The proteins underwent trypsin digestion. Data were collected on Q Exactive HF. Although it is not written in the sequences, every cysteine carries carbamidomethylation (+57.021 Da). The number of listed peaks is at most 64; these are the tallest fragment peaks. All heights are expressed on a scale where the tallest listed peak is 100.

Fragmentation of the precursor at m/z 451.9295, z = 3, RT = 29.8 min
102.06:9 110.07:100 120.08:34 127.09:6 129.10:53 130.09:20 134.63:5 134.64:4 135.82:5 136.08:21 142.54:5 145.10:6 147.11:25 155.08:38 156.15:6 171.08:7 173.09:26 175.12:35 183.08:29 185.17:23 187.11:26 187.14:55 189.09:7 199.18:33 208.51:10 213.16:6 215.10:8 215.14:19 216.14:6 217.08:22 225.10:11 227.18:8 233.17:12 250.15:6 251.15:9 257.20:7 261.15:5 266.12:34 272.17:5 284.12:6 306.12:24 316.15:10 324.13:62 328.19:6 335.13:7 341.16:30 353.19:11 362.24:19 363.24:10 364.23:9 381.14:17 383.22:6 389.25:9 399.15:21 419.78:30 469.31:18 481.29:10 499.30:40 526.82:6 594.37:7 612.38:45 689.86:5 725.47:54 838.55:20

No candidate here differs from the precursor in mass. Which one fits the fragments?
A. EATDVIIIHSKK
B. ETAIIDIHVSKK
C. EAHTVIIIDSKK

A
Matched ions (b and y): 11 for A, 3 for B and 2 for C.

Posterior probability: 0.99
Peaks accounted for:
147.11,y(1)
362.24,y(3)
499.30,y(4)
250.15,y(4)²⁺
612.38,y(5)
725.47,y(6)
363.24,y(6)²⁺
838.55,y(7)
419.78,y(7)²⁺
469.31,y(8)²⁺
526.82,y(9)²⁺
129.10,y(1)-H2O
130.09,y(1)-NH3
257.20,y(2)-H2O
481.29,y(4)-H2O
594.37,y(5)-H2O
183.08,b(2)-H2O
284.12,b(3)-H2O
399.15,b(4)-H2O
102.06,a(1)
173.09,a(2)
185.17,VI-CO internal
187.11,DV-CO internal
189.09,TD-CO internal
199.18,II-CO internal
213.16,VI internal
215.10,DV internal
216.14,SK internal
217.08,TD internal
225.10,HS internal
227.18,II internal
251.15,IH internal
316.15,TDV internal
353.19,HSK internal
364.23,IIH internal
110.07,immonium H